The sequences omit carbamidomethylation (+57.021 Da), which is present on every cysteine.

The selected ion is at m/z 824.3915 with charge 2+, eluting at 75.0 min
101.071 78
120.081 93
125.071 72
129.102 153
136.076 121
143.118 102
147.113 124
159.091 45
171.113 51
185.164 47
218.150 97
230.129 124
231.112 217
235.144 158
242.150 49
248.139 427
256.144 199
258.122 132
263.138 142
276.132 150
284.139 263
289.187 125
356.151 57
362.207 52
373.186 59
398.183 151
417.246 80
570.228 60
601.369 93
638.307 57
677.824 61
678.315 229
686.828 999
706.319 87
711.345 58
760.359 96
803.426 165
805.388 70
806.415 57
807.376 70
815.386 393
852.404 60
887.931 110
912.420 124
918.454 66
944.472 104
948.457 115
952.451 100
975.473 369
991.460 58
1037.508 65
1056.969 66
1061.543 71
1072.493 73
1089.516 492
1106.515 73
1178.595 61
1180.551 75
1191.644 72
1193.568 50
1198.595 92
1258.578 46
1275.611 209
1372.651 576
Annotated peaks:
147.113	y1 +K
218.150	y2 +A
289.187	y3 +A
417.246	y4 +Q
601.369	y6 +AL
803.426	y8 +SD
918.454	y9 +D
975.473	y10 +G
1089.516	y11 +N
638.307	y12++ +W
1372.651	y13 +P
686.828	y13++
760.359	y14++ +F
276.132	b2 +QF
373.186	b3 +P
129.102	y1-H2O
1072.493	y11-NH3
1258.578	y12-NH3
677.824	y13-H2O++
678.315	y13-NH3++
258.122	b2-H2O
101.071	a1
248.139	a2
815.386	parent-H2O++
242.150	LQ internal
256.144	PW-CO internal
284.139	PW internal
398.183	PWN internal
570.228	PWNGD internal
120.081	imm. F
159.091	imm. W
First choice: QFPWNGDSDALQAAK
How sure: 0.99
Mods: none; Formula: C73H106N20O24; Calculated mass: 1646.7689 Da; Mass error: -0.3 ppm; Matched intensity: 67%; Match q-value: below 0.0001; Protein: Xylose isomerase (xylA, A0A139KN72); Protein's organism: Bacteroides intestinalis; Order not shown by the fragments: S8-D9, A10-L11
Probably co-isolated: YVVMSAPSKDDTPMFVCGVNEK (3+), giving b2 263.138, b3 362.207, y6 706.319, y7 805.388, y8 952.451, y10 1180.551

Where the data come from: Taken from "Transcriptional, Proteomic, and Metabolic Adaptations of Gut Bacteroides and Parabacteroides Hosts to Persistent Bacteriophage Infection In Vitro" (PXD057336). The sample was digested using trypsin. Spectra were acquired by HCD fragmentation; the instrument was Orbitrap Exploris 480.